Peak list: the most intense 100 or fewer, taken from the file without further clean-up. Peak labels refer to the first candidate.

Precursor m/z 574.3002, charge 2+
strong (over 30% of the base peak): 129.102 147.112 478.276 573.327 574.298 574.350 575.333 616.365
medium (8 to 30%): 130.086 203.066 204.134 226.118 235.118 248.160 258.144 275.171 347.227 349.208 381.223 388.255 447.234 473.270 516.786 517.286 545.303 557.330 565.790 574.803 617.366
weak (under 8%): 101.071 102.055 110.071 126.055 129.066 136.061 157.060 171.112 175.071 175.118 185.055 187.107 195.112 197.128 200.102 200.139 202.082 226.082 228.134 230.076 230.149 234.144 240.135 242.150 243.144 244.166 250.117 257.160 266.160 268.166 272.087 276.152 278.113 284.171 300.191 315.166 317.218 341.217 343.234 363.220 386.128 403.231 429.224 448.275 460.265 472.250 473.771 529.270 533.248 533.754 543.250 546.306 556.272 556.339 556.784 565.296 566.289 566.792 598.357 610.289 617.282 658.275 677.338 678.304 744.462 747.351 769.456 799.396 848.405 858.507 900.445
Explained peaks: y1-H2O 129.102, y1-NH3 130.086, y1 147.112, a2 175.071, b2-H2O 185.055, b2 203.066, y2-H2O 230.149, y2 248.160, internal PAV 268.166, b3-H2O 272.087, y3 349.208, b4-H2O 386.128, y4 448.275, y9^2 473.270, y9^2 iso1 473.771, y10^2 516.786, y10^2 iso1 517.286, precursor-H2O^2 565.296, precursor-NH3^2 565.790, precursor-NH3^2 iso1 566.289, precursor-NH3^2 iso2 566.792, precursor^2 574.298, precursor^2 iso1 574.803, y6-H2O 598.357, y6 616.365, y6 iso1 617.366, y7 744.462, b8 799.396, y8 858.507, b9 900.445
Putative peptide: N(deam)SSNKPAVTTK, confident, 99%
Mods: deamidation on N1; Molecular formula: C47H82N14O19; Calculated mass: 1146.5881 Da; Matched intensity: 40%; Taxon: Homo sapiens; Order not fixed by the main ion series: P6-A7

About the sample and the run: Organism of origin: Homo sapiens. Conditions of this sample: material: cell line; strain: TYKNUCP. Digestion protease: trypsin. Fragmentation mode: HCD.